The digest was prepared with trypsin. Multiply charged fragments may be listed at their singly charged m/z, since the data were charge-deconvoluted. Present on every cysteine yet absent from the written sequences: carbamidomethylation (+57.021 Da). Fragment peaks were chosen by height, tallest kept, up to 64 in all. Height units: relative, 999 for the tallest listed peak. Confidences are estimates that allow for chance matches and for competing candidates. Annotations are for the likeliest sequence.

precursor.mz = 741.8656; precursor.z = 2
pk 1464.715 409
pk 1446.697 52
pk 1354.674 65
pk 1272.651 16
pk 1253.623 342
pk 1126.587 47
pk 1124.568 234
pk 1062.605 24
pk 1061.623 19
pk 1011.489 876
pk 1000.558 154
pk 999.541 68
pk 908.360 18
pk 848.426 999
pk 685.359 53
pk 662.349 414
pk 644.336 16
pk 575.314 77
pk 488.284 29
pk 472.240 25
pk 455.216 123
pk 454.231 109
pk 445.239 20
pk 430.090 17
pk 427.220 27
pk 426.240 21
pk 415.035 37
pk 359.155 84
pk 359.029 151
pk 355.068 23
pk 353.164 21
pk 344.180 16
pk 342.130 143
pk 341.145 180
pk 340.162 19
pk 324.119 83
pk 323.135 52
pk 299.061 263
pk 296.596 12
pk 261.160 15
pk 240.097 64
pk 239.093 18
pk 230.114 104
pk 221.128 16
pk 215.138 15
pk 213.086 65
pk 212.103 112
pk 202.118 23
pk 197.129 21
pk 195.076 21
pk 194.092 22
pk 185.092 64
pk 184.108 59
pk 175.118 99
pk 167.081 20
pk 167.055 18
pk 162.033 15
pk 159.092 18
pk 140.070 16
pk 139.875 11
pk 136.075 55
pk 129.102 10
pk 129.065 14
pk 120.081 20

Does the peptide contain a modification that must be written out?
No reportable modification.

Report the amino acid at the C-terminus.
R = arginine.

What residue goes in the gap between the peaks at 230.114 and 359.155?
A gap of 129.041 fits glutamate (E), residue mass 129.043.

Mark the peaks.
175.118 -> y1, 488.284 -> y4, 575.314 -> y5, 662.349 -> y6, 848.426 -> y7, 1011.489 -> y8, 1124.568 -> y9, 1253.623 -> y10, 1354.674 -> y11, 230.114 -> b2, 359.155 -> b3, 472.240 -> b4, 644.336 -> y6-H2O, 212.103 -> b2-H2O, 213.086 -> b2-NH3, 341.145 -> b3-H2O, 342.130 -> b3-NH3, 454.231 -> b4-H2O, 455.216 -> b4-NH3, 202.118 -> a2, 344.180 -> internal TEL, 136.075 -> imm(Y), 159.092 -> imm(W)

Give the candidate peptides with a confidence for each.
QTELYWSSLAER
Certainty: 99%

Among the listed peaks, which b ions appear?
b2, b3 and b4.

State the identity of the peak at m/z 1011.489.
Assignment for m/z 1011.489: y8, i.e. the last 8 residues (YWSSLAER), charge 1+.

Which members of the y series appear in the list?
y1, y4, y5, y6, y7, y8, y9, y10 and y11.